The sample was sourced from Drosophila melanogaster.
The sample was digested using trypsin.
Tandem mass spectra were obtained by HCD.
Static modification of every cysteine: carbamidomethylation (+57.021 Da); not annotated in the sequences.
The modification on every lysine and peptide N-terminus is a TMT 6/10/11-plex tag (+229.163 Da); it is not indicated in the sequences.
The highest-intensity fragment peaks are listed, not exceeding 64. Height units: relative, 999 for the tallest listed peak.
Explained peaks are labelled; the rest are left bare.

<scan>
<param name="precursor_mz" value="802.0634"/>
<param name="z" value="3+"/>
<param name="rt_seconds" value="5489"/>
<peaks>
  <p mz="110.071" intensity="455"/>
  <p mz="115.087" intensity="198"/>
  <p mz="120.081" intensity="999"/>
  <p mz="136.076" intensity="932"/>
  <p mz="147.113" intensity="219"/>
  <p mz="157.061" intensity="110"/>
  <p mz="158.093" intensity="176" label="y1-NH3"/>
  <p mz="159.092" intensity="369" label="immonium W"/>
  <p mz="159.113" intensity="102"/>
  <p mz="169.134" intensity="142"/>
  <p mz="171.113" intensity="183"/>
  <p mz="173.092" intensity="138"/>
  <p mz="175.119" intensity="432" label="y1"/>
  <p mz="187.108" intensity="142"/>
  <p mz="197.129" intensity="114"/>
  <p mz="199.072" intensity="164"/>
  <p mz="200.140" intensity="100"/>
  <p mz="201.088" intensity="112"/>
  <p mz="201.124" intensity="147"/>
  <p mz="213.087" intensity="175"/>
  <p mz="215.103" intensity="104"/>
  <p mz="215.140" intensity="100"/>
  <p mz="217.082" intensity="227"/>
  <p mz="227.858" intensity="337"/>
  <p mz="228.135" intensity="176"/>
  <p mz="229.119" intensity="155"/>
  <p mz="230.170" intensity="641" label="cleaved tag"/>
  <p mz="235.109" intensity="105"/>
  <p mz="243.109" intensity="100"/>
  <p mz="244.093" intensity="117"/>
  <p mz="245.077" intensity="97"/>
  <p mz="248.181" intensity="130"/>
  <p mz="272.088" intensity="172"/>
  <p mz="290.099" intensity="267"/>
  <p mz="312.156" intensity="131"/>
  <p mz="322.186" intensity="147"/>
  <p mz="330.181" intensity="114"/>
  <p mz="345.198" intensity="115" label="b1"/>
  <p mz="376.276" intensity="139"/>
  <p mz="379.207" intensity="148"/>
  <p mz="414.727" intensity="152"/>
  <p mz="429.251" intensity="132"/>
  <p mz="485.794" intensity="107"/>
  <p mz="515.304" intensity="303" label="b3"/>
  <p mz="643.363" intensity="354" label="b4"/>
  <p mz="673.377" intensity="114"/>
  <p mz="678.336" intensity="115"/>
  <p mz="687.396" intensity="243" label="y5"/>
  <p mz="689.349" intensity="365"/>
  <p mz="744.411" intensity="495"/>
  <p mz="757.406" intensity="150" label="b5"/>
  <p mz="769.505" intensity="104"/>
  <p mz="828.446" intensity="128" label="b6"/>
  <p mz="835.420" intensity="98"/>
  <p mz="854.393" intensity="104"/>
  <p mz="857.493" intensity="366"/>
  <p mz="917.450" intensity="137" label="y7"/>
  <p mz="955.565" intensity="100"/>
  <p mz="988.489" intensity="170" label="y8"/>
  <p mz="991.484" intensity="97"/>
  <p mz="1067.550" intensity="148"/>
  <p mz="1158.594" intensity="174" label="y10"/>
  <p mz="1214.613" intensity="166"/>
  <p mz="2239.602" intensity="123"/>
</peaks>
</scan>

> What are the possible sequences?
1. DAVQNASEAMGLADDWLNVR: very strong

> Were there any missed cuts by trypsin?
None were missed.

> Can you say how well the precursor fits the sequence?
Compared with the calculated m/z (802.0637), the error amounts to -0.3 ppm.

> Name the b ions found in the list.
b1, b3, b4, b5 and b6.

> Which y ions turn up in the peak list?
y1, y5, y7, y8 and y10.